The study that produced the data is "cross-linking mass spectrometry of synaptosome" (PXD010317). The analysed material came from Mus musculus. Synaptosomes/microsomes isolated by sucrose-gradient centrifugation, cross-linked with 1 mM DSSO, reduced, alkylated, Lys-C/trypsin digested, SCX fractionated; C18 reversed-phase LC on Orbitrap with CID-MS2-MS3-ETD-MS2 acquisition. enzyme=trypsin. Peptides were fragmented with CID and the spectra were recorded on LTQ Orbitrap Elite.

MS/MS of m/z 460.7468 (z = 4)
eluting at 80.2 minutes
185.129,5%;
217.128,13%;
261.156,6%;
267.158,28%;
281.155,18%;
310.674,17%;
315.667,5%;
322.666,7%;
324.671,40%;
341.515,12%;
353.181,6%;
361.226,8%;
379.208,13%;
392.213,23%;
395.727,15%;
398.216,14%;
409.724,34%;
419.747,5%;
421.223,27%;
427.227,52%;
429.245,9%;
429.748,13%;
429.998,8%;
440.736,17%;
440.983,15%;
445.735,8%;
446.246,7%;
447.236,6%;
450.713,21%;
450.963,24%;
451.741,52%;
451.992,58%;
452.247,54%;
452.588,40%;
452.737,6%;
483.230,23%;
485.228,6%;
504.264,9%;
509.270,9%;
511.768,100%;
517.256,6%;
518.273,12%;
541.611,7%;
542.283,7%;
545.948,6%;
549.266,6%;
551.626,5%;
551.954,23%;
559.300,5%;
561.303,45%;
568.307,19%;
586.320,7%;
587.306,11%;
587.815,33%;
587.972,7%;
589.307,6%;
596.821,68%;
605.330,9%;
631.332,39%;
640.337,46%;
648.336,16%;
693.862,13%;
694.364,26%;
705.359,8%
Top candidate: AKFDVSGLTTEQM[Oxidation]LRK - high
Modifications: oxidation on M13; Chemical formula: C79H134N22O26S; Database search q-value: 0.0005; Source protein: Exopolyphosphatase PRUNE1 (Prune1, Q8BIW1); Protein's organism: Mus musculus; Residues whose order the peaks leave open: A1-V5, T9-K16
What each peak is: 511.77 is y8++; 341.52 is y8+++; 568.31 is y9++; 379.21 is y9+++; 596.82 is y10++; 398.22 is y10+++; 640.34 is y11++; 427.23 is y11+++; 561.30 is b5; 281.16 is b5++; 648.34 is b6; 324.67 is b6++; 705.36 is b7; 353.18 is b7++; 409.72 is b8++; 559.30 is y9-H2O++; 587.82 is y10-H2O++; 631.33 is y11-H2O++; 315.67 is b6-H2O++